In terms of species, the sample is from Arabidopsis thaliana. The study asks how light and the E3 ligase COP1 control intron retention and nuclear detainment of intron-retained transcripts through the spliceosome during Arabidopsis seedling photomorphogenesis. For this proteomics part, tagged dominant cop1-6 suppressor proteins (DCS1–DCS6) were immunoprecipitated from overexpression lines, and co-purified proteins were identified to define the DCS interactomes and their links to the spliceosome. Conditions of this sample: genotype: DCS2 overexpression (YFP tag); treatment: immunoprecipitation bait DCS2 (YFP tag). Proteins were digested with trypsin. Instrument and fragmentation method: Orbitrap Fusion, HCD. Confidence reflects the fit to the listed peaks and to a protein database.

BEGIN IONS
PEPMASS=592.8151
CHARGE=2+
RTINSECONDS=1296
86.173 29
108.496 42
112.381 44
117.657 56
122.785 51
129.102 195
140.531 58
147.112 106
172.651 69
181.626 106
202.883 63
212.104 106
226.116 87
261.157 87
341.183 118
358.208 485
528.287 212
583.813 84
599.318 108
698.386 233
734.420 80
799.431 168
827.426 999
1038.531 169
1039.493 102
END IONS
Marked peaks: b_7 827.426, y_3 358.208, b_6 698.386, b_4 528.287, y_1-H2O 129.102, b_9 1038.531, a_7 799.431, y_3-NH3 341.183, b_5 599.318, y_1 147.112, int. PN 212.104, y_2 261.157, p-H2O(2+) 583.813
Sequence: ERIEAVEPNK - very high
Molecular formula: C50H85N15O18
Error: -3.4 ppm
Share of listed intensity explained: 80%
Protein: MLP-like protein 28 (MLP28, Q9SSK9)
Protein positions: 252-261
Species: Arabidopsis thaliana
Precursor neutral mass: 1183.616 Da
Residues the ladder does not order: E1-E4